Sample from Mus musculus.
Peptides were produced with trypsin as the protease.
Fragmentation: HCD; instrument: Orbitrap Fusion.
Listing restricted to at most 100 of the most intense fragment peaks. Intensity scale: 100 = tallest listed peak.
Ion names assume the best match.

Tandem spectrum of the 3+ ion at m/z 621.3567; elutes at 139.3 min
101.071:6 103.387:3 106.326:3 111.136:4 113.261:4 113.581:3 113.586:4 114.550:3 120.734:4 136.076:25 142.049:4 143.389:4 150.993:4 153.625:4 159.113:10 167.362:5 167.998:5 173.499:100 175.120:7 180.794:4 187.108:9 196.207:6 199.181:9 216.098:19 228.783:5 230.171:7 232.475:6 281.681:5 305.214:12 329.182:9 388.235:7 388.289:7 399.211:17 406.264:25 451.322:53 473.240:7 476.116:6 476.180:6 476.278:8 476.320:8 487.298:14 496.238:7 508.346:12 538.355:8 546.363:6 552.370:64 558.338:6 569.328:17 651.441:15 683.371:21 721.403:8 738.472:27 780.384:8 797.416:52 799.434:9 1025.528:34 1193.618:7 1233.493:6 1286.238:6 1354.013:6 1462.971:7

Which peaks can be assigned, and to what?
451.322 (y1), 552.370 (y2), 651.441 (y3), 738.472 (y4), 406.264 (b1), 569.328 (b2), 683.371 (b3), 797.416 (b4), 1025.528 (b6), 780.384 (b4-NH3), 1193.618 (b8-H2O), 159.113 (internal VS-CO), 187.108 (internal VS), 136.076 (imm. Y), 305.214 (intact tag)

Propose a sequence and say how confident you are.
1) [TMTpro]-TYNNLDVSVTK[TMTpro]: 0.99

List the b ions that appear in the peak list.
b1, b2, b3, b4 and b6.

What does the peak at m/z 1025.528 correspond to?
You are looking at b6 at m/z 1025.528, which corresponds to the first 6 residues (TYNNLD), charge 1+.